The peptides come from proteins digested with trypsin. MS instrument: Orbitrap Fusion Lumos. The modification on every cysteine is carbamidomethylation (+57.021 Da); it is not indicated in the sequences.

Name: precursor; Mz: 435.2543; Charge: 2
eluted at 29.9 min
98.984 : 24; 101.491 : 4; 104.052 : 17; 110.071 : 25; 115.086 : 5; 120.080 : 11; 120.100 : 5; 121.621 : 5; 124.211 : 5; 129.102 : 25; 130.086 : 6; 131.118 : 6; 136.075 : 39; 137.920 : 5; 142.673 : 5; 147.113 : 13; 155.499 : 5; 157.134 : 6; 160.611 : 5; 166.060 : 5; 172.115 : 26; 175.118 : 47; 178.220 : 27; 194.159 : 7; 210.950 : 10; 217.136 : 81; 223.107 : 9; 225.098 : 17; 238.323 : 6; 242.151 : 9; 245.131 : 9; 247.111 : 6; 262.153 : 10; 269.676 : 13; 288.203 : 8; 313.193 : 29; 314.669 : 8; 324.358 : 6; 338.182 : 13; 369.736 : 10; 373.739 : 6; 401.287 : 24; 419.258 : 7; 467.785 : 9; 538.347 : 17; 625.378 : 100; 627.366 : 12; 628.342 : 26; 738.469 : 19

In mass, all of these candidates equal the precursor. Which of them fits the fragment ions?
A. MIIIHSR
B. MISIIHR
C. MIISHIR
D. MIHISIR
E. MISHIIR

Option E. b and y ion matches: 7 for A, 8 for B, 7 for C, 7 for D and 10 for E.

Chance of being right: 0.99
Annotated peaks:
- 104.05: M immonium
- 110.07: H immonium
- 175.12: y_1
- 217.14: a_2
- 225.10: SH internal
- 245.13: b_2
- 269.68: y_4(2+)
- 288.20: y_2
- 313.19: y_5(2+)
- 338.18: ISH internal
- 369.74: y_6(2+)
- 401.29: y_3
- 538.35: y_4
- 625.38: y_5
- 738.47: y_6